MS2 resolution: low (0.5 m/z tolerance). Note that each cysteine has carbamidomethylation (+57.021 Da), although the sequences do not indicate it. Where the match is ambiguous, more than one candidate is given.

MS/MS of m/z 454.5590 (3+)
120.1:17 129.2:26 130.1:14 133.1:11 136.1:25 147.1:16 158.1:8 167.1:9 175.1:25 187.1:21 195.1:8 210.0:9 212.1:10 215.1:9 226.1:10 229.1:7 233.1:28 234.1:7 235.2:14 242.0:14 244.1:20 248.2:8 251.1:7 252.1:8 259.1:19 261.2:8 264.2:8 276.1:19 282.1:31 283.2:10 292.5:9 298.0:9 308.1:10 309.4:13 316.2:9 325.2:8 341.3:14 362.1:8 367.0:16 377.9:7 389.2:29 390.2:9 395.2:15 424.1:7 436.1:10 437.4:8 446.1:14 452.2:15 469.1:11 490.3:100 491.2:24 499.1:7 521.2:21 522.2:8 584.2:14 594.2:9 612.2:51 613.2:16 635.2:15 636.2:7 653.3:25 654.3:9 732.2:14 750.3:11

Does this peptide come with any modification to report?
No modifications to list.

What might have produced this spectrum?
SGHLGCPYTITR
Probability: 99%

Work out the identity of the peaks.
  136.1 imm Y
  158.1 y1-17
  175.1 y1
  259.1 y2-17
  276.1 y2
  282.1 b3
  389.2 y3
  390.2 y3 13C
  395.2 b4
  452.2 b5
  490.3 y4
  491.2 y4 13C
  594.2 b11^2+ or b6-18
  612.2 b6
  613.2 b6 13C
  653.3 y5
  654.3 y5 13C
  750.3 y6

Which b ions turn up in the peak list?
b3, b4, b5 and b6.

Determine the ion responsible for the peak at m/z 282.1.
m/z 282.1: b3, the first 3 residues (SGH), charge 1+.

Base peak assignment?
The m/z 490.3 peak is y4, meaning the last 4 residues (TITR), charge 1+.

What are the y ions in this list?
y1, y2, y3, y4, y5 and y6.